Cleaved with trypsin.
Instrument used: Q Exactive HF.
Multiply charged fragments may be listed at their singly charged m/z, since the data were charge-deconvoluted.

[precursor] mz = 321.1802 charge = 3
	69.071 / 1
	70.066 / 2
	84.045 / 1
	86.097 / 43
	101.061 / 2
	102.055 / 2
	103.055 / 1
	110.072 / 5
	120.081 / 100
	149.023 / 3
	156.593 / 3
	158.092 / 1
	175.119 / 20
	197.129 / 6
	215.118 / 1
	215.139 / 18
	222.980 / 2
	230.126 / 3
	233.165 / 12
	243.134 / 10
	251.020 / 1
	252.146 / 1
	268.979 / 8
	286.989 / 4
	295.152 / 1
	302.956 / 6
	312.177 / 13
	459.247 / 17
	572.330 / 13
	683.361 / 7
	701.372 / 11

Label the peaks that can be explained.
[(84.045, "imm. E-H2O"), (86.097, "imm. L/I"), (102.055, "imm. E"), (110.072, "imm. H"), (120.081, "imm. F"), (156.593, "y2++"), (158.092, "y1-NH3"), (175.119, "y1"), (215.139, "internal-IE-CO"), (230.126, "y3++"), (233.165, "a2"), (243.134, "internal-IE"), (295.152, "y2-NH3"), (312.177, "y2"), (459.247, "y3"), (572.330, "y4"), (683.361, "y5-H2O"), (701.372, "y5")]

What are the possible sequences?
FIELFHR
Assignment confidence: 99%

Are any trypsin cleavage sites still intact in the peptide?
No missed cleavages.

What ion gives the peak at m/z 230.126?
The ion observed at m/z 230.126 is y3++. It represents the last 3 residues (FHR), charge 2+.

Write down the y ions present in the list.
y1, y2, y3, y4 and y5.